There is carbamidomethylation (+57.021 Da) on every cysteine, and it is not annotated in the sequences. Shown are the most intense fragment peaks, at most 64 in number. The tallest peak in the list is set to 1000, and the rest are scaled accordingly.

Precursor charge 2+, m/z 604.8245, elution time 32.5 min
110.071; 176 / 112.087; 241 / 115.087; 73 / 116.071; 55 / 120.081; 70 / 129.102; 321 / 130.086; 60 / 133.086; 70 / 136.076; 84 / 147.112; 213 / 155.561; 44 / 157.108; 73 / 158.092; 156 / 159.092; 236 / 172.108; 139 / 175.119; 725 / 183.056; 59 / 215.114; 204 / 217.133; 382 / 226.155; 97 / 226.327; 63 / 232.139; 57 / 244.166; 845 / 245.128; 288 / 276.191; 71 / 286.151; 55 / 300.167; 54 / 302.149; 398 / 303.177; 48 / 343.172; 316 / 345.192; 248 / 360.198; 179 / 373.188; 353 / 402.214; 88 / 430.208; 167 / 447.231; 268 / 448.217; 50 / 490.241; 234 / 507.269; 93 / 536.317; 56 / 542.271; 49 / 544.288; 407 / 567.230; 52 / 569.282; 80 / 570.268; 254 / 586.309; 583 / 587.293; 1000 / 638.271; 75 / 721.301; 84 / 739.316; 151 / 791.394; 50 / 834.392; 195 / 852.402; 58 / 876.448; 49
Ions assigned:
* 147.112 = y1
* 244.166 = y2
* 567.230 = b4
* 638.271 = b5
* 739.316 = b6
* 852.402 = b7
* 129.102 = y1-18
* 130.086 = y1-17
* 226.155 = y2-18
* 721.301 = b6-18
* 834.392 = b7-18
* 110.071 = H immonium
* 159.092 = W immonium
Top candidate: (carb)-EWAHATIIPK (likely, 65%)
Neutral mass: 1207.634 Da

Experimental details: The sample was obtained from Mus musculus. Conditions of this sample: strain: NIH3T3; material: cell lysate; extract: biotinylated 20(S)-hydroxycholesterol probe pulldown. Proteolytic enzyme: trypsin. The fragmentation method was HCD.